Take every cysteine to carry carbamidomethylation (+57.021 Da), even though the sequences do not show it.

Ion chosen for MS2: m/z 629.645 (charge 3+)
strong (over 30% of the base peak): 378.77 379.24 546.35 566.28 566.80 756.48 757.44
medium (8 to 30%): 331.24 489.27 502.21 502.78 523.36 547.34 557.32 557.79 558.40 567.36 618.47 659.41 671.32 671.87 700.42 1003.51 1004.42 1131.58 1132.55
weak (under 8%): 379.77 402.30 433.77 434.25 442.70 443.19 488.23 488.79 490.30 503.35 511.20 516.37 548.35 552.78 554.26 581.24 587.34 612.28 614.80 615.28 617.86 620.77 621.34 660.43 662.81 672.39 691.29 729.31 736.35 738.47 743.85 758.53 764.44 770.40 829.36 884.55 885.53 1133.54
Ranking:
1) GATMATHWFQPLGSAGVR, probability 99%
Modifications: none; Chemical formula: C84H127N25O23S; Calculated monoisotopic mass: 1885.9257 Da; Share of listed intensity explained: 47%; Protein: GS catalytic domain-containing protein (AB1Y20_016737, A0AB34IBY2); Position in protein: 115-132; Observed mass: 1885.913 Da; Stretches of unproven order: G1-T3, M4-W8, G16-R18
Fragment ions: 756.48 = y8 | 378.77 = y8++ | 546.35 = y6 | 566.28 = b10++ | 547.34 = y6 iso1 | 1131.58 = b10 | 557.32 = b10-H2O++ | 502.21 = b9++ | 1003.51 = b9 | 331.24 = y3 | 659.41 = y7 | 671.32 = b12++ | 489.27 = y5 | 402.30 = y4 | 442.70 = y9++ | 884.55 = y9 | 660.43 = y7 iso1 | 516.37 = y10++ | 738.47 = y8-H2O | 614.80 = b11++ | 885.53 = y9 iso1 | 829.36 = y15++ | 490.30 = y5 iso1

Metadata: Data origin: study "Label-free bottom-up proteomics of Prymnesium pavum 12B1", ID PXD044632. The sample is from Prymnesium parvum. Conditions of this sample: strain: 12B1; material: lyophilized cell pellet; extract: tryptic peptides (urea/SDS lysate). Protease: trypsin. Recorded with CID fragmentation (instrument: Orbitrap Fusion). The fragment scans are low resolution (about ±0.5 m/z).